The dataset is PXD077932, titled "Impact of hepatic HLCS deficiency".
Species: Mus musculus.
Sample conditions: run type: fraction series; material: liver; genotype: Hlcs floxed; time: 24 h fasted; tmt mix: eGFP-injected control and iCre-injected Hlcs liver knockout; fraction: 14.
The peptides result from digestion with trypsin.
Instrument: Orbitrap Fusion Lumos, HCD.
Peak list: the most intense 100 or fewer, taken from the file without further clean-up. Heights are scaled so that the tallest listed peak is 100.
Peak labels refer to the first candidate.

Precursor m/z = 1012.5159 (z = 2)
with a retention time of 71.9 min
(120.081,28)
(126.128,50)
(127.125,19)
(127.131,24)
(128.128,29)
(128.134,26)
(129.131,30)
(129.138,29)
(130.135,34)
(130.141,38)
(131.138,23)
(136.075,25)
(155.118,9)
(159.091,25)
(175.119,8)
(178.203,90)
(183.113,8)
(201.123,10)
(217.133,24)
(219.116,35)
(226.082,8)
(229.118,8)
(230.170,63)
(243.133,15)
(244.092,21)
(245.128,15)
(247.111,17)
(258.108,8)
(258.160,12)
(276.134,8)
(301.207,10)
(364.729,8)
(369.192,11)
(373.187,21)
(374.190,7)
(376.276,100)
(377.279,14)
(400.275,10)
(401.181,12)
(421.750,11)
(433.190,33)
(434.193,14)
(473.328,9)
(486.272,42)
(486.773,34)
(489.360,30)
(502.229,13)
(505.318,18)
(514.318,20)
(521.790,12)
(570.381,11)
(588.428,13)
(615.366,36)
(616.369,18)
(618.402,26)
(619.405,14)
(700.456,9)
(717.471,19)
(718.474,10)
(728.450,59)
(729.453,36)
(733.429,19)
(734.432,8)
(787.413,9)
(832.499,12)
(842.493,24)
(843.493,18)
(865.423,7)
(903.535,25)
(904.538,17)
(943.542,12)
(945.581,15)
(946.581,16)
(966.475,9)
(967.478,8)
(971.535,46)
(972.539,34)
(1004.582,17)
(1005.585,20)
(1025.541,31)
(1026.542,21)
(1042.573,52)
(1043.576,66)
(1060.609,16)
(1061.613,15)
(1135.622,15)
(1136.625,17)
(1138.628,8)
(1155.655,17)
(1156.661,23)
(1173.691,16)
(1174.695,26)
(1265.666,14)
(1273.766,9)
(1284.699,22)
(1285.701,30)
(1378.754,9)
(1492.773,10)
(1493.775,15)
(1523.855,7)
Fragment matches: 376.276 y1, 505.318 y2, 618.402 y3, 733.429 y4, 903.535 y6, 1004.582 y7, 1135.622 y8, 1492.773 y11, 247.111 b2, 433.190 b3, 787.413 y12-H2O^2, 183.113 b2-CH4SO, 369.192 b3-CH4SO, 219.116 a2, 401.181 internal WVD, 159.091 Imm-W, 230.170 cleaved tag, 126.128 reporter ion, 127.125 reporter ion, 127.131 reporter ion, 128.128 reporter ion, 128.134 reporter ion, 129.131 reporter ion, 129.138 reporter ion, 130.135 reporter ion, 130.141 reporter ion, 131.138 reporter ion, 377.279 y1 isotope, 434.193 b3 isotope, 619.405 y3 isotope, 734.432 y4 isotope, 904.538 y6 isotope, 1005.585 y7 isotope, 1136.625 y8 isotope, 1493.775 y11 isotope
Call: M(ox)VWVDLEMTGLDIEK(tmt)
Estimated probability: 0.98
Modifications: oxidation on M1 and a TMT 6/10/11-plex tag on K15
Molecular formula: C87[13C]4H147N18[15N]O28S2
Monoisotopic mass: 2023.0209 Da
Precursor error: -1.8 ppm
Explained intensity: 40%
Cleavages seen: 10 of 14
From protein: Oligoribonuclease, mitochondrial (Rexo2, Q9D8S4)
Organism: Mus musculus
Neutral mass: 2023.017 Da
Order not fixed by the main ion series: M1-V2, D5-E7, G10-L11